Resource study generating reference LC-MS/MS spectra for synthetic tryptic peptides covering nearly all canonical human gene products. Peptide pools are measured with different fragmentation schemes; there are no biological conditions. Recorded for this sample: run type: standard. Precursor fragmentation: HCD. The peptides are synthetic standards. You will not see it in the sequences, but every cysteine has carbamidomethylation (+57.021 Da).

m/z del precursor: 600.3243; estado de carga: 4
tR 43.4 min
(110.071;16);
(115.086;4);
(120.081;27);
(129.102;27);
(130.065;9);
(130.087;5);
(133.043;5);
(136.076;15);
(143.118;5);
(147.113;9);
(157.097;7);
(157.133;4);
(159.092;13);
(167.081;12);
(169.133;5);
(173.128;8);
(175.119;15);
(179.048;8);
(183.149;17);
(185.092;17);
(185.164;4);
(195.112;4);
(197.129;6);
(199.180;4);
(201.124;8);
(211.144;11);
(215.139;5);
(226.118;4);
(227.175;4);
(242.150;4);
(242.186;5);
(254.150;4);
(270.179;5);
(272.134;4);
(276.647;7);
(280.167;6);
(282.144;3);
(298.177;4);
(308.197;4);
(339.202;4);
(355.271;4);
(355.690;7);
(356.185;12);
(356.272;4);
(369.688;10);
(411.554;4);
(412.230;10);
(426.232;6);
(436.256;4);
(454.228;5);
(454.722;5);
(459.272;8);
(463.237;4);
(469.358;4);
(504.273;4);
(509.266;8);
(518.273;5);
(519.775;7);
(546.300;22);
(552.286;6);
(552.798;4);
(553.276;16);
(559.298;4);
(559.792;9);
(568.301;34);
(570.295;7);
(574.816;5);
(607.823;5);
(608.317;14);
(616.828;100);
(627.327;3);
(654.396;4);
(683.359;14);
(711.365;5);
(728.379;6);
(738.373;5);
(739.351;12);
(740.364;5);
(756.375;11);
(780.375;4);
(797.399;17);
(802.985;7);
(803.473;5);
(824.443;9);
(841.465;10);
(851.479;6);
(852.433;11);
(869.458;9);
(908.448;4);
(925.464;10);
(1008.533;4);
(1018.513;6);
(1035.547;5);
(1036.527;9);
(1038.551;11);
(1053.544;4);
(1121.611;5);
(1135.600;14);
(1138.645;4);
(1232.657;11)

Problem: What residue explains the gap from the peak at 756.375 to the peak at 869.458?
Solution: The gap equals 113.083 and corresponds to leucine or isoleucine (L/I), which has a residue mass of 113.084.

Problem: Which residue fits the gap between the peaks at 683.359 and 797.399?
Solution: Spacing 114.040 -> asparagine (N), residue mass 114.043.

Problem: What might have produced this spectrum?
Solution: QGIDRWIPSIPPLQNHSAVNR
Confidence: high, 99%

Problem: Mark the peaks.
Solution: y11²⁺ 616.828; y10²⁺ 568.301; y5 546.300; int PS 185.092; y7 797.399; int IP-CO 183.149; Imm-H 110.071; b5-NH3 553.276; y1 175.119; y11-NH3²⁺ 608.317; y10 1135.600; y6 683.359; Imm-W 159.092; int PS-H2O 167.081; b6-NH3 739.351; y9 1038.551; b6 756.375; y11 1232.657; int IP 211.144; b7-NH3 852.433; y8 925.464; a7 841.465; b6-H2O²⁺ 369.688; y10-NH3²⁺ 559.792; b7 869.458; b9-NH3 1036.527; int SI 201.124; y4 459.272; int SI-CO 173.128; b5-H2O²⁺ 276.647; b5 570.295; int PS-CO 157.097; y9²⁺ 519.775; b5-H2O 552.286; a6 728.379; b7-H2O²⁺ 426.232; int IPS-H2O 280.167; b9-H2O 1035.547; b9-H2O²⁺ 518.273; y8-H2O²⁺ 454.228; y8-NH3²⁺ 454.722; y11-H2O²⁺ 607.823; b10-H2O²⁺ 574.816; b6-H2O 738.373; y10-H2O²⁺ 559.298; y11³⁺ 411.554; int PP 195.112; y8²⁺ 463.237; int LQ 242.150; int PLQ 339.202; int PPLQ 436.256; y2-NH3 272.134; y7-NH3 780.375; int IPP 308.197; y8-NH3 908.448; int IPS 298.177; b9 1053.544; b3-NH3 282.144

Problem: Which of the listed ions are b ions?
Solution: b5, b6, b7 and b9.